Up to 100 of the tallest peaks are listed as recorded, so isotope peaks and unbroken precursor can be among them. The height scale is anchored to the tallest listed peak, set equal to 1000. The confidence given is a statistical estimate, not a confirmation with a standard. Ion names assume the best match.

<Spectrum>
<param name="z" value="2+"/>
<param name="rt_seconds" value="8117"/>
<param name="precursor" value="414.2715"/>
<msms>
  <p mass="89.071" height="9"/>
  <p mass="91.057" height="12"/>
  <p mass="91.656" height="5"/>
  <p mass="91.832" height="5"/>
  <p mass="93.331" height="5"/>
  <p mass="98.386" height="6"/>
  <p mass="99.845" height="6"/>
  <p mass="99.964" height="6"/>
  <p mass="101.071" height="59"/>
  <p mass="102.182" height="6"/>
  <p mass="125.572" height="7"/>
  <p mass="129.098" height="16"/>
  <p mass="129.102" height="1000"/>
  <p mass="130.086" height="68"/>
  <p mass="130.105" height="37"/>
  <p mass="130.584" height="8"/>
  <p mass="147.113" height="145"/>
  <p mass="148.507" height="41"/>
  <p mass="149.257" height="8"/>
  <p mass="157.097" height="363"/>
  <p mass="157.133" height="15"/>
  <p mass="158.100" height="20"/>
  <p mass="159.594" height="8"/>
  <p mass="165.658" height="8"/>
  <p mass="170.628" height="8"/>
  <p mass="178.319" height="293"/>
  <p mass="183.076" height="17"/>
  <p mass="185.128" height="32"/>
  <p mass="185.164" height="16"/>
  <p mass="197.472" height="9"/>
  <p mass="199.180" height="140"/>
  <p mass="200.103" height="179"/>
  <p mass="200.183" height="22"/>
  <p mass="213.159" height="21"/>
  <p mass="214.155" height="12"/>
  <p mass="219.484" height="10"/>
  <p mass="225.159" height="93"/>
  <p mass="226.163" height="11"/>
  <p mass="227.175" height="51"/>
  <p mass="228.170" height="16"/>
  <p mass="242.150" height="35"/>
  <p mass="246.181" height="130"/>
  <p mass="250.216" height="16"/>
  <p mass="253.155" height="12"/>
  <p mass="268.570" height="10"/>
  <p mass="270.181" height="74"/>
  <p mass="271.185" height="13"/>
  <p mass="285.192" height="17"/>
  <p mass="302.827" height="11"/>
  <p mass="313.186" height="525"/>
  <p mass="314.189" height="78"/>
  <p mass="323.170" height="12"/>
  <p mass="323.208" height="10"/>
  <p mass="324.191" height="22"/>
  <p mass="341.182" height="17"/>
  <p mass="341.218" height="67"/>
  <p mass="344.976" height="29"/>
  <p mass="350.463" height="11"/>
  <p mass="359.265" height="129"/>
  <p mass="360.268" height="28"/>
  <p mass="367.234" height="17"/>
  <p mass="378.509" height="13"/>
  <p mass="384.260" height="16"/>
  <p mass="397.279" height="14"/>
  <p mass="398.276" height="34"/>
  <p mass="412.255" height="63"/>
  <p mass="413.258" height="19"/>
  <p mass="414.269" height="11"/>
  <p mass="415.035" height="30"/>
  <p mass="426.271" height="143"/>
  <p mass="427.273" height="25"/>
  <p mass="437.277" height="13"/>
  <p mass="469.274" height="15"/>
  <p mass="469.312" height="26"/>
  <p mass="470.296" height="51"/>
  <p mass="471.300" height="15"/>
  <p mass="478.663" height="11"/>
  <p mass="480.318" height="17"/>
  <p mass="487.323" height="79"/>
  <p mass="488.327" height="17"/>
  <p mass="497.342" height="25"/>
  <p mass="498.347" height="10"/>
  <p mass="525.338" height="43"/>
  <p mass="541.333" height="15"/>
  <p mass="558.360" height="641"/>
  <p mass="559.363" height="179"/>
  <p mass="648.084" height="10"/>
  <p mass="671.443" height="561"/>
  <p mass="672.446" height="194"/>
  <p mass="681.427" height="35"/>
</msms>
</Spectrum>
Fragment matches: 147.113 [y1 +K], 246.181 [y2 +V], 359.265 [y3 +L], 487.323 [y4 +Q], 558.360 [y5 +A], 671.443 [y6 +L], 157.097 [b1 +[+43.0058]-I], 270.181 [b2 +L], 341.218 [b3 +A], 469.274 [b4 +Q], 681.427 [b6 +LV], 130.086 [y1-NH3], 228.170 [y2-H2O], 469.312 [y4-H2O], 470.296 [y4-NH3], 541.333 [y5-NH3], 323.208 [b3-H2O], 129.102 [a1], 414.269 [precursor²⁺], 157.133 [internal LA-CO], 185.128 [internal LA], 185.164 [internal LV-CO], 200.103 [internal AQ], 213.159 [internal LV], 214.155 [internal QL-CO], 242.150 [internal QL], 313.186 [internal LAQ], 412.255 [internal AQLV], 426.271 [internal LAQL], 101.071 [immonium Q], 130.105 [a1+i], 158.100 [b1+i], 271.185 [b2+i], 314.189 [internal LAQ+i], 360.268 [y3+i], 413.258 [internal AQLV+i], 427.273 [internal LAQL+i], 471.300 [y4-NH3+i], 488.327 [y4+i], 559.363 [y5+i], 672.446 [y6+i]
ID: [+43.0058]-ILAQLVK - probable, 85%; else other - unlikely, 15%
Modified residues: carbamylation on the N-terminus
Elemental formula: C38H70N10O10
Calculated mass: 826.5276 Da
Mass error: +1.0 ppm
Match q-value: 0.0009
Measured neutral mass: 826.528 Da

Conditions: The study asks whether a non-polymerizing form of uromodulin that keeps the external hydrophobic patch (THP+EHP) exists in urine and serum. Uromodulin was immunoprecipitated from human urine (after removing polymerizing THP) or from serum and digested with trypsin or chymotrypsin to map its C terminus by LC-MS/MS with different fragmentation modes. Recorded for this sample: organism: Homo sapiens; method: Orbitrap Fusion Lumos, trypsin digest, EThcD. Enzyme: trypsin. The spectra were recorded with HCD fragmentation.